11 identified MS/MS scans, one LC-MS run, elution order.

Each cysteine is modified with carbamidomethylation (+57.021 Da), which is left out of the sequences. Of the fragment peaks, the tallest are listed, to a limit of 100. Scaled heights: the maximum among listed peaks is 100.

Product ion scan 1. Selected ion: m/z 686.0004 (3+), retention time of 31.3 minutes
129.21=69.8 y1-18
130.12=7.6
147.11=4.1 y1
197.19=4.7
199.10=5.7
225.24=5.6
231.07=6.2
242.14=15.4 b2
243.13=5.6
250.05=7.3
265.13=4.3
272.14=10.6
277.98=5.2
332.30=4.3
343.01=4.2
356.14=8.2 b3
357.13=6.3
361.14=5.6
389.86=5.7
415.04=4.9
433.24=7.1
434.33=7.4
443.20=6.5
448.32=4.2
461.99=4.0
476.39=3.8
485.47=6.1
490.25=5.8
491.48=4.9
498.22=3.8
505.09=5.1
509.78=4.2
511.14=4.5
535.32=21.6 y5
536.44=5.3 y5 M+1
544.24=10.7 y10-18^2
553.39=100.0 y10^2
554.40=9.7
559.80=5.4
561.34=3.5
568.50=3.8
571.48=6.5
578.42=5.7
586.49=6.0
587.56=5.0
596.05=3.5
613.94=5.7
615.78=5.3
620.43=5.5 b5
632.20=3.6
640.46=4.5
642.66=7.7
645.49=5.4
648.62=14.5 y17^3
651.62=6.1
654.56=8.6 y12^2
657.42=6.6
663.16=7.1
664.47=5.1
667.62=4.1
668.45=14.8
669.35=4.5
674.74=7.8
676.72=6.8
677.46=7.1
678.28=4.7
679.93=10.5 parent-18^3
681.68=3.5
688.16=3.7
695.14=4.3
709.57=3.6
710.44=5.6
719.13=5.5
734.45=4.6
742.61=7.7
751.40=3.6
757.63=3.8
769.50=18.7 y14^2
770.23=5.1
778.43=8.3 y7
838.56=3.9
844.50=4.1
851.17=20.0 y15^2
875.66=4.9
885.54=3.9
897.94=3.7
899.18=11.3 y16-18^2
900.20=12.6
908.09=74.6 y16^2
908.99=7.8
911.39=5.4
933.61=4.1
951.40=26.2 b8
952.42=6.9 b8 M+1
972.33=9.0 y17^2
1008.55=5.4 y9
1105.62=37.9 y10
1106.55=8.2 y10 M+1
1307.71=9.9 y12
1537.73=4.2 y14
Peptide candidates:
- LKNYTESDPTEDKPFGSK [very high, 99%]

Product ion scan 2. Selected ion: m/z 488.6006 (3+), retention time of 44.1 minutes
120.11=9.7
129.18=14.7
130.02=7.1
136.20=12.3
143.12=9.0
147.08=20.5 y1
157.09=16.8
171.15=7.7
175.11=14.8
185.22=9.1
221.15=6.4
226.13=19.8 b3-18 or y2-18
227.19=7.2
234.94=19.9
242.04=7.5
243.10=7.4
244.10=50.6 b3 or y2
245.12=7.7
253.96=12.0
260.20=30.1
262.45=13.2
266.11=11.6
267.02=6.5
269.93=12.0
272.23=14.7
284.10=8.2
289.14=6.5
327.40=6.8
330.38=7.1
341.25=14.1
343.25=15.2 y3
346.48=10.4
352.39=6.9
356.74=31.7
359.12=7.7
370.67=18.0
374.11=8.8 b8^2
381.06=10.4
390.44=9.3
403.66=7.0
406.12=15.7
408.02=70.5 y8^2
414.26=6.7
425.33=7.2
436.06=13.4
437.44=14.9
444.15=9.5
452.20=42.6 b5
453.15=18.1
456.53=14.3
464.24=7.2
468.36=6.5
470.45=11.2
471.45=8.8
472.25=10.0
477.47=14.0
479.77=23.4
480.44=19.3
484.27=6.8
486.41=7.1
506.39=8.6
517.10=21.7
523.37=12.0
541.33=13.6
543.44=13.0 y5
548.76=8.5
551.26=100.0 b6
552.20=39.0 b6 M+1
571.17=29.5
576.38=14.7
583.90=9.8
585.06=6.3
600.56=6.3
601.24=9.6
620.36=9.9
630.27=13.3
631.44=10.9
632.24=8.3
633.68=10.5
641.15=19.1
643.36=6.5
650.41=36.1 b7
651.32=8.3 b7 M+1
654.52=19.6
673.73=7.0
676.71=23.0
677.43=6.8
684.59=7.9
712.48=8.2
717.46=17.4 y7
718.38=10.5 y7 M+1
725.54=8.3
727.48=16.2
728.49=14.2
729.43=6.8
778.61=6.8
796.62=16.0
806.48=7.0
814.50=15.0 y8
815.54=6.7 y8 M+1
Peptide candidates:
- DAGHAVVPSSSLVPK [very high, 99%]

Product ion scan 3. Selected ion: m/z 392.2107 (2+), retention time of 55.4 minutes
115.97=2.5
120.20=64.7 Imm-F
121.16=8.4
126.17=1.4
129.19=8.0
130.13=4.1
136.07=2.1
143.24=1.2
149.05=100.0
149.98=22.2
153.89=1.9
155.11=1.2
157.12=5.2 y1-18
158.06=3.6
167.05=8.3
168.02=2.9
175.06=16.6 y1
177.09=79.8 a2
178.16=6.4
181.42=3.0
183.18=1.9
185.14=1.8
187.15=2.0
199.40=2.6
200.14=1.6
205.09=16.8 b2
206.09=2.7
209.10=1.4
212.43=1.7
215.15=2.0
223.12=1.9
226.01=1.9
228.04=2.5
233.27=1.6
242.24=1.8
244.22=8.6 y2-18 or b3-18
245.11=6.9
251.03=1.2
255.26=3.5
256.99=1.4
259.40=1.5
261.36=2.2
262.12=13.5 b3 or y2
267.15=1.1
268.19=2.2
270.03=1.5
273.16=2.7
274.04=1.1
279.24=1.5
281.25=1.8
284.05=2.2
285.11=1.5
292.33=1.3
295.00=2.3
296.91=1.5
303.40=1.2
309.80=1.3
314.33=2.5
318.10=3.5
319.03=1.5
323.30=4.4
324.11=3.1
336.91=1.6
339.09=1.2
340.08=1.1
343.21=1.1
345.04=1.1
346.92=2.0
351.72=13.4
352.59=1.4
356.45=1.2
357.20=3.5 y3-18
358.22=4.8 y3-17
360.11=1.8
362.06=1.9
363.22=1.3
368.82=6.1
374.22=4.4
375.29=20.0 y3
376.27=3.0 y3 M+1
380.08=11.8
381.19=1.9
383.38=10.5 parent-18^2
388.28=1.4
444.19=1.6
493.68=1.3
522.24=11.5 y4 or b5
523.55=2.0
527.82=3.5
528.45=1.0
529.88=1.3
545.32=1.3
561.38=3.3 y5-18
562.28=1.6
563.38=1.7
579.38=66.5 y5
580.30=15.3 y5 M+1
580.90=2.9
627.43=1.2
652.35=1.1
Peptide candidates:
- GFGFLSR [very high, 99%]

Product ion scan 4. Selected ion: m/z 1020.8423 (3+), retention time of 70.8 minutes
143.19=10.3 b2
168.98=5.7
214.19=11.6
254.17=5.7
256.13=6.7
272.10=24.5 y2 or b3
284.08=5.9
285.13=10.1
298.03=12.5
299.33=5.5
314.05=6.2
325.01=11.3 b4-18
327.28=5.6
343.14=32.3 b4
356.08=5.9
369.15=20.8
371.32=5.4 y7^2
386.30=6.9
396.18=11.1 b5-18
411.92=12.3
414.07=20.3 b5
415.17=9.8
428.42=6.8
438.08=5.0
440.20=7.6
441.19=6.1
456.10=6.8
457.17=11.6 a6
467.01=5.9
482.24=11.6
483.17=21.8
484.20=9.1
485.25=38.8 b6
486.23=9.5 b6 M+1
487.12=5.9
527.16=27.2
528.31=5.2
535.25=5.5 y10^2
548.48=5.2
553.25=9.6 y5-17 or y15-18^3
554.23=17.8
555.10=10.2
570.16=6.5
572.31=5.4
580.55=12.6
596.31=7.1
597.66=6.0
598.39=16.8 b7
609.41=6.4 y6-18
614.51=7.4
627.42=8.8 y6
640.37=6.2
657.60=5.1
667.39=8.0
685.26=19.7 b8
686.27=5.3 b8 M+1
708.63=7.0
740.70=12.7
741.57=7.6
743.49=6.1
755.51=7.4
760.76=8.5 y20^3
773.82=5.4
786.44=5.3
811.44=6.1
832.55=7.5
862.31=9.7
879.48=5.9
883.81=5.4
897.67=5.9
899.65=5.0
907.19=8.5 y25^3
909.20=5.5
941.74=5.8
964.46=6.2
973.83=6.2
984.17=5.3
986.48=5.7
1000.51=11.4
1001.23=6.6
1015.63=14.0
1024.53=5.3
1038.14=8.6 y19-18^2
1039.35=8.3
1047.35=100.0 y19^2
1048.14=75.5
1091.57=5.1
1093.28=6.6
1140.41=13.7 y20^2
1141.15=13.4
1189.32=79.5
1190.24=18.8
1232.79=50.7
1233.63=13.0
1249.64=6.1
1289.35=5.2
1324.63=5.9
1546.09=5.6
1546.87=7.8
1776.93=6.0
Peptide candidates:
- AAEAAALSPWPGYTEPDYTQTVNGVAKPR [very high, 99%]

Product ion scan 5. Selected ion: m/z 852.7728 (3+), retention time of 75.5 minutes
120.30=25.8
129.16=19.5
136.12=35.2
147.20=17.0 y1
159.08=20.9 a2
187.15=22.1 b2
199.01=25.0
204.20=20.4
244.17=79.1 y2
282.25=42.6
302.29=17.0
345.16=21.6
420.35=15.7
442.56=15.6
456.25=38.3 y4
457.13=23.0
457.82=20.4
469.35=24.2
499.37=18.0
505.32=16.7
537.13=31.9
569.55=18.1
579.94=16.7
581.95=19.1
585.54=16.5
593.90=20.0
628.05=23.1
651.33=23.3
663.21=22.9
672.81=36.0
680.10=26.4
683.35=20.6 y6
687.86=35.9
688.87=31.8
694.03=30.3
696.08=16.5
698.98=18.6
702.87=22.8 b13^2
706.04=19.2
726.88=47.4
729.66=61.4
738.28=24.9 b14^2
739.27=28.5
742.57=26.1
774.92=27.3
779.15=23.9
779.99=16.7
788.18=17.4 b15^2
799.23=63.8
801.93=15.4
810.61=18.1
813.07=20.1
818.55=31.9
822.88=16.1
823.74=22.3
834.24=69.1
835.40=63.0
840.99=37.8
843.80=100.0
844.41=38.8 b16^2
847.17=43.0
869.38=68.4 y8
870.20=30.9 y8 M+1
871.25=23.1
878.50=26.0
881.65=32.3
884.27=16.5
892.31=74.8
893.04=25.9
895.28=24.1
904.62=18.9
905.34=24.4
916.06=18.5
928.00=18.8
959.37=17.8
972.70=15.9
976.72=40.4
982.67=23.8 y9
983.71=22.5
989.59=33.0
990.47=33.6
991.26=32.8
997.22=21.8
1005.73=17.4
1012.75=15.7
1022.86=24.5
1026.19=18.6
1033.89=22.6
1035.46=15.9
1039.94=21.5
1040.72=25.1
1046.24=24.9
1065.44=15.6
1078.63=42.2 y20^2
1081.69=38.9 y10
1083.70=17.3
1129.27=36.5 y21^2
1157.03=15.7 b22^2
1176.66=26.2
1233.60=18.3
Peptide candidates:
- VSLTGDDCREGLTAVISVQVPDPK [very high, 99%]

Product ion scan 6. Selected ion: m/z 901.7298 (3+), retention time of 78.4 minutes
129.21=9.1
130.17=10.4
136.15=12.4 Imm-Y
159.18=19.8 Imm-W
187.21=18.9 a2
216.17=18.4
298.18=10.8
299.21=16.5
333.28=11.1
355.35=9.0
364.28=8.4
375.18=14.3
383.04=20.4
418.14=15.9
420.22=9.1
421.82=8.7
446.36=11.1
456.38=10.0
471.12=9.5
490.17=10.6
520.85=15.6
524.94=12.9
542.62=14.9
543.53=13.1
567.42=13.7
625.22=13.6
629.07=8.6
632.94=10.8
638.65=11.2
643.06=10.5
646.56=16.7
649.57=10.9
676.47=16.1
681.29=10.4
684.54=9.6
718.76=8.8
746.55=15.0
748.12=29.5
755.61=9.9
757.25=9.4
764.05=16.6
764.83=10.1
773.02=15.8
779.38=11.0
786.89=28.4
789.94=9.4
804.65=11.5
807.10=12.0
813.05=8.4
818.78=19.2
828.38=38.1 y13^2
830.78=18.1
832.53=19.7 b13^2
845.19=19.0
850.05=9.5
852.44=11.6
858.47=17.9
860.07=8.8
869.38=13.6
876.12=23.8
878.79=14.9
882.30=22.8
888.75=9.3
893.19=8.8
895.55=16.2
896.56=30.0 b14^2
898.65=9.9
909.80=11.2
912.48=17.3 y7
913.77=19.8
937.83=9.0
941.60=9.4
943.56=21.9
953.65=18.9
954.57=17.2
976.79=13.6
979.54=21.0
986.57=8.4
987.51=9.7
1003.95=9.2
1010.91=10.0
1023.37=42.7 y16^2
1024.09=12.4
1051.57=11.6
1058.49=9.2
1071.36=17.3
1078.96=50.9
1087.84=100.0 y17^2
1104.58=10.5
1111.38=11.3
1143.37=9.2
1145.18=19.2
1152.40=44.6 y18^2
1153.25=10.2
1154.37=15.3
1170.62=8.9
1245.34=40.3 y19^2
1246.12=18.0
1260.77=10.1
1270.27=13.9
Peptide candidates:
- LTWEECETEWAVEKGVECYER [high, 85%]
- none of these [very low, 15%]

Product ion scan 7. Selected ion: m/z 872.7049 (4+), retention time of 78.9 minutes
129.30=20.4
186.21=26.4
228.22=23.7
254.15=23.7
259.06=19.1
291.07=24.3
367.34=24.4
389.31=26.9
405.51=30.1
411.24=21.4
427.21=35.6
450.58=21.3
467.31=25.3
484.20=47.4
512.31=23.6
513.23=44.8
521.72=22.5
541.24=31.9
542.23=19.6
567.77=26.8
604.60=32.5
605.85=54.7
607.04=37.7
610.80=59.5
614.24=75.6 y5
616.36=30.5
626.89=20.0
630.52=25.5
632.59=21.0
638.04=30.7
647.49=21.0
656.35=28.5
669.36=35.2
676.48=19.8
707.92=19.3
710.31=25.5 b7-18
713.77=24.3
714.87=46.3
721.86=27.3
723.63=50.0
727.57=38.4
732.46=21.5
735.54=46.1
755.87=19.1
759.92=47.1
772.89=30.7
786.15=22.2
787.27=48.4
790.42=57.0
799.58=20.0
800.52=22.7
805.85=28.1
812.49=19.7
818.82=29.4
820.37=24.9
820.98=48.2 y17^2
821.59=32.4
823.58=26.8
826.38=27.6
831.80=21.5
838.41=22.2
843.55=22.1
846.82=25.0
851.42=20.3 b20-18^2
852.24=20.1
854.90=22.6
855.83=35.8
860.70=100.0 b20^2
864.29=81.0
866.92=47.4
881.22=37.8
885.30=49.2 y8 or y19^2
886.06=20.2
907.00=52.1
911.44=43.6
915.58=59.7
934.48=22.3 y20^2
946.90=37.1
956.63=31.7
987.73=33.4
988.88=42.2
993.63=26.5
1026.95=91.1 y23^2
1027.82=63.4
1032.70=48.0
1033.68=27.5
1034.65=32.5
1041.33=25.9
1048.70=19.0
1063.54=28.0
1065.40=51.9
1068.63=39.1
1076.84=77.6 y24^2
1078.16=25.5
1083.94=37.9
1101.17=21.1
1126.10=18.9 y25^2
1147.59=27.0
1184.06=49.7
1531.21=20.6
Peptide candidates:
- GVEDGNRAAGPVGGVVGGAVGAATGTVGGVLGVDPDARR [high, 90%]

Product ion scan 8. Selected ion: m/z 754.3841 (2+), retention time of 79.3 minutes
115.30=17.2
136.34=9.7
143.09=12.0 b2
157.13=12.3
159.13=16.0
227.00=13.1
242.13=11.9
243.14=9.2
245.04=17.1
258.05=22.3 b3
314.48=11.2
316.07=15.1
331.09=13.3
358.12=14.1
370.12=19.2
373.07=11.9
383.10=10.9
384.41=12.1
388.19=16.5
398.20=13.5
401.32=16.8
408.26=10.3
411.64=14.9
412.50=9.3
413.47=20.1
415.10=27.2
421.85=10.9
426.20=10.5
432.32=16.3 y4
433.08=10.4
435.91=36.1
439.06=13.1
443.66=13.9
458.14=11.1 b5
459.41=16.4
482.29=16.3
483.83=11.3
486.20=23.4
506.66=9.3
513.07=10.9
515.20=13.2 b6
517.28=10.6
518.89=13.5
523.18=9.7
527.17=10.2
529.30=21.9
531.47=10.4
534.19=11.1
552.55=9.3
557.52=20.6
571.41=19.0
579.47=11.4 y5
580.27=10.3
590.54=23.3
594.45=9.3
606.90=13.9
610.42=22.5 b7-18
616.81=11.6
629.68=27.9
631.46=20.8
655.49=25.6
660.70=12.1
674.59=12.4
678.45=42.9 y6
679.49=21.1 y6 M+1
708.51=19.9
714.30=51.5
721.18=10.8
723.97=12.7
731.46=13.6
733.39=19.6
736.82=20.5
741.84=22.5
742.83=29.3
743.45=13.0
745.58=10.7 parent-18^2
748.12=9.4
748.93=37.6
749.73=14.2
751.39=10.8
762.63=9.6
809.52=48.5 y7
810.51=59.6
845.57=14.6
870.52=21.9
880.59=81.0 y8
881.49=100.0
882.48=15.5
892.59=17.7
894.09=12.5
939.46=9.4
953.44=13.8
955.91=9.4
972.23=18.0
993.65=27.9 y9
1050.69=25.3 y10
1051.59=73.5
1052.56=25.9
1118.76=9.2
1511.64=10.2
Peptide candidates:
- AADEAGLAMVFTGVR [very high, 99%]

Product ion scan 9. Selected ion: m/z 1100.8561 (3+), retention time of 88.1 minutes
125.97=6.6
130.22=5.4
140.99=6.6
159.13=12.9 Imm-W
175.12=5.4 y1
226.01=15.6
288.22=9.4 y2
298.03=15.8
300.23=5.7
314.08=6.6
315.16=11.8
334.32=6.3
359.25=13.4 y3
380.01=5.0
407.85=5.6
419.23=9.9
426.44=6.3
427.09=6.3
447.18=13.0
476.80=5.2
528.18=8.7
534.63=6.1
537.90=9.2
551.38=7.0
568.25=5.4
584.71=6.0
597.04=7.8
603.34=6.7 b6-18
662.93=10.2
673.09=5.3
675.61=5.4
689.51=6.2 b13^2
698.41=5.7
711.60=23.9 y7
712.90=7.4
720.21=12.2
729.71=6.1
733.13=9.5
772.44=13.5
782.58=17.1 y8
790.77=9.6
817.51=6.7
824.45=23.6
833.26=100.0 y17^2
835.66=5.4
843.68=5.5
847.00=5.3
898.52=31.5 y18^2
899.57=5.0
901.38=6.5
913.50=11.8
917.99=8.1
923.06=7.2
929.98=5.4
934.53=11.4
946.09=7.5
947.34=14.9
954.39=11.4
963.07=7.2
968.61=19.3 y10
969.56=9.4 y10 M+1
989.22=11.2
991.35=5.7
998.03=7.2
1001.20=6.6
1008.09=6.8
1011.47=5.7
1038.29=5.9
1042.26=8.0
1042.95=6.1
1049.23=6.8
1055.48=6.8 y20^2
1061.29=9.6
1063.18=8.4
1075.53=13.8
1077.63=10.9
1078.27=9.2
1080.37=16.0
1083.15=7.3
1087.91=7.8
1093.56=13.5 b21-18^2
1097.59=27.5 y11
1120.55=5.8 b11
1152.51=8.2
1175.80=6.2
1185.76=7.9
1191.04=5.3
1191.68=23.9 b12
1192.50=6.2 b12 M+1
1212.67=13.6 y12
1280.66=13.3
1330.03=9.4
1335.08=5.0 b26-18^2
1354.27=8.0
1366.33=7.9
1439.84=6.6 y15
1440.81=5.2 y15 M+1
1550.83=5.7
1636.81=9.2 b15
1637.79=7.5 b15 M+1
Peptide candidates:
- EAGPEHVDGDLAWQMPQGGIDEGEAPLAAALR [very high, 99%]

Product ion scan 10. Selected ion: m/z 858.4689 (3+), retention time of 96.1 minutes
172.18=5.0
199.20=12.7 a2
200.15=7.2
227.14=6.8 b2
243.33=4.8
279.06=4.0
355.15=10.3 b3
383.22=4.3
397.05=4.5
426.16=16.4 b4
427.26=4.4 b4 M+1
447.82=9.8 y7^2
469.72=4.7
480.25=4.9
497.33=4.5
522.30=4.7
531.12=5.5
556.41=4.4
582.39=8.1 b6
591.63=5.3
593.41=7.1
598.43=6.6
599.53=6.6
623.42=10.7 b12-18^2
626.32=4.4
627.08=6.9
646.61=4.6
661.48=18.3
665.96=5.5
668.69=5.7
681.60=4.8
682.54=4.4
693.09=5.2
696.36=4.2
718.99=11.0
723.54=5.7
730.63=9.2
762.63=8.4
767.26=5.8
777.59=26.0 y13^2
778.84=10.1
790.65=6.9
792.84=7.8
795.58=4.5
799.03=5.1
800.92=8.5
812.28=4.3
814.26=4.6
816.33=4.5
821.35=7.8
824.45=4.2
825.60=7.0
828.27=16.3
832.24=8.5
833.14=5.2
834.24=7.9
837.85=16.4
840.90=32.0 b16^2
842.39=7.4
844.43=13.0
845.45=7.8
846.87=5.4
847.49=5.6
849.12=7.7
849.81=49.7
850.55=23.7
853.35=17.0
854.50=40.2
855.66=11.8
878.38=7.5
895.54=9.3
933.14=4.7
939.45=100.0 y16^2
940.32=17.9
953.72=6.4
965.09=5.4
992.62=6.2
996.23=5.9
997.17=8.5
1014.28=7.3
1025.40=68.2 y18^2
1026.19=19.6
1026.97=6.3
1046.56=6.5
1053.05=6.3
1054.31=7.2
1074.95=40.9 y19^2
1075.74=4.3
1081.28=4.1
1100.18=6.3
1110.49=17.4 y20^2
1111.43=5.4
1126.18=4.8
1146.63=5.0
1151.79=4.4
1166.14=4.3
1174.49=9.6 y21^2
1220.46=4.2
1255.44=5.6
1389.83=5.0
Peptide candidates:
- LLQAVGDPLLGWTSIDGRPFYVR [very high, 99%]

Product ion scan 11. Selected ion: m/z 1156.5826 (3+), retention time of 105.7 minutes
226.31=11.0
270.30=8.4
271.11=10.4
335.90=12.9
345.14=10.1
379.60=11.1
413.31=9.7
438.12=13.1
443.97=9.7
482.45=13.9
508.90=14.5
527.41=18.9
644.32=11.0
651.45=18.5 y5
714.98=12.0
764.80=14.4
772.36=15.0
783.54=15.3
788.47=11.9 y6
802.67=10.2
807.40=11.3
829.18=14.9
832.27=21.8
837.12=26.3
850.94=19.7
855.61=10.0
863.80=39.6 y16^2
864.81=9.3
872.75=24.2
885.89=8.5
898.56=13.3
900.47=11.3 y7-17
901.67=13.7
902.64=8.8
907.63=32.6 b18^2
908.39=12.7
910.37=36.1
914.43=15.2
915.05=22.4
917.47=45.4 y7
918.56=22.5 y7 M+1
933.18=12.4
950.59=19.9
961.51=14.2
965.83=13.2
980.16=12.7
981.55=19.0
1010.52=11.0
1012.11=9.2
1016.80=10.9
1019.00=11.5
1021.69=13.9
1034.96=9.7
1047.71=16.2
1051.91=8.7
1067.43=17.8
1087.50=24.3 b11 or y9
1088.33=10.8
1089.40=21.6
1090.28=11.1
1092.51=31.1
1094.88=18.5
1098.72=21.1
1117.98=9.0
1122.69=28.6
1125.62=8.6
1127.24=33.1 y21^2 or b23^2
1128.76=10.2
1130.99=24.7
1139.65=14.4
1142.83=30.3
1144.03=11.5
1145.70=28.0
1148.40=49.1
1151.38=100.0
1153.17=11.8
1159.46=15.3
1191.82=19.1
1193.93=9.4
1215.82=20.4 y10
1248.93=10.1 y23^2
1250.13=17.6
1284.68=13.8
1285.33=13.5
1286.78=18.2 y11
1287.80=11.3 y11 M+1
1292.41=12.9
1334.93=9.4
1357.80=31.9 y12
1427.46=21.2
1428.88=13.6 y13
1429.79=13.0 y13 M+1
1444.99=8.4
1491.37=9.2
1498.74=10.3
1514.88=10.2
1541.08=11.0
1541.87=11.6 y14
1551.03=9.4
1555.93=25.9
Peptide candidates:
- EANETAGEVADKEVLDAALLAAAQAVEHYEIAR [very high, 99%]

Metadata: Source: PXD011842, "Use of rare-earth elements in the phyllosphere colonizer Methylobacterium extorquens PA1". Sample: Methylorubrum extorquens PA1. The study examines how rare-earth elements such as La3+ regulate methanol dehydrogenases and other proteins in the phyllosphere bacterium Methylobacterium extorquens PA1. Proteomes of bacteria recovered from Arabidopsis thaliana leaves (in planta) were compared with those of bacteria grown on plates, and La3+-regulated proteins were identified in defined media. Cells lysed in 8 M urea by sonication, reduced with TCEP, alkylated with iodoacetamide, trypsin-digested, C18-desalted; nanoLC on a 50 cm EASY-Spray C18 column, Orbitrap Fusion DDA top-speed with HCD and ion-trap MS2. Sample conditions: strain: PA1; material: bacterial cells; setting: in planta (Arabidopsis thaliana phyllosphere). Digestion of the proteins employed trypsin. The mass spectrometer used was Orbitrap Fusion, with HCD as the fragmentation method. Fragment masses are of low resolution, good to about 0.5 m/z.